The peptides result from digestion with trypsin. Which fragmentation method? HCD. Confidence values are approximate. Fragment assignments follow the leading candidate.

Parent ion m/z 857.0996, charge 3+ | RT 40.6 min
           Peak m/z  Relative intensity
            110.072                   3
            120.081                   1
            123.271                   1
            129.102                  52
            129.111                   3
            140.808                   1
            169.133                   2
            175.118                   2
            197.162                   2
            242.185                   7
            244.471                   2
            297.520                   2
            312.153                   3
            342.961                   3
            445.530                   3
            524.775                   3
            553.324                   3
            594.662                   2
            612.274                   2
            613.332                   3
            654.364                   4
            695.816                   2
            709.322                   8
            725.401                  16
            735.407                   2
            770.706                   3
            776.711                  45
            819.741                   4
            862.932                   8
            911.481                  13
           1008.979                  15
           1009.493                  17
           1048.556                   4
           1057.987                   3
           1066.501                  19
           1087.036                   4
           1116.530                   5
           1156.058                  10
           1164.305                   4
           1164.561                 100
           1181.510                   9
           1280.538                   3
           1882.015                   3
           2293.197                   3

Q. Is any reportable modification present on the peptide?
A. No, there is none to report.

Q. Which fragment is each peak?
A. 175.118 -> y1; 654.364 -> y5; 725.401 -> y6; 911.481 -> y7; 1048.556 -> y8; 524.775 -> y8^2; 862.932 -> y13^2; 1066.501 -> y16^2; 1164.561 -> y18^2; 776.711 -> y18^3; 242.185 -> b2; 553.324 -> b5; 1008.979 -> b16^2; 1057.987 -> y16-17^2; 1156.058 -> y18-17^2; 312.153 -> internal-PVD; 612.274 -> internal-YEYR; 110.072 -> immonium H

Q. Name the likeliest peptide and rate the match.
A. LKPVDYEYREEVHWATHQLR [99%]